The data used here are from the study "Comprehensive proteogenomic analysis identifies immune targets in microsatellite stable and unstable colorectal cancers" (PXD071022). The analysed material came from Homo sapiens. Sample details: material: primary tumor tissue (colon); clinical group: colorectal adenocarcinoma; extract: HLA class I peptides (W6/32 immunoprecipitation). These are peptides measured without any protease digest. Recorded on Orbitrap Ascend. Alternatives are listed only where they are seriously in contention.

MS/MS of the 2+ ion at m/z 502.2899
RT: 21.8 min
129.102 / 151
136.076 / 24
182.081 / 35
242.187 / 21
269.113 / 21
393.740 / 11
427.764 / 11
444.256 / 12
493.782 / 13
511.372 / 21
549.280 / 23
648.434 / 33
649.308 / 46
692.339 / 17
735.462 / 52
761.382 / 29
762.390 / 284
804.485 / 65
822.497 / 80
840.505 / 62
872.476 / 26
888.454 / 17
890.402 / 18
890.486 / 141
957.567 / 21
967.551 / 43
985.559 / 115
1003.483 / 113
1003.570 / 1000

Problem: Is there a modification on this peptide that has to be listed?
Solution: No, none.

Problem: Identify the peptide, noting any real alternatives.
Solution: LKIRHSSY
Confidence in the match: high

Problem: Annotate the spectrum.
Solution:
- 182.081: y1
- 269.113: y2
- 649.308: y5
- 762.390: y6
- 890.486: y7
- 242.187: b2
- 511.372: b4
- 648.434: b5
- 735.462: b6
- 822.497: b7
- 872.476: y7-H2O
- 804.485: b7-H2O
- 1003.570: p
- 136.076: imm Y

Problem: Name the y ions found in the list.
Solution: y1, y2, y5, y6 and y7.

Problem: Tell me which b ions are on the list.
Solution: b2, b4, b5, b6 and b7.

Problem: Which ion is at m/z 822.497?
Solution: At m/z 822.497: b7, corresponding to the first 7 residues (LKIRHSS), charge 1+.

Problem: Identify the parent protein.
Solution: Prostate androgen-regulated mucin-like protein 1 (PARM1, Q6UWI2), residues 280 to 287.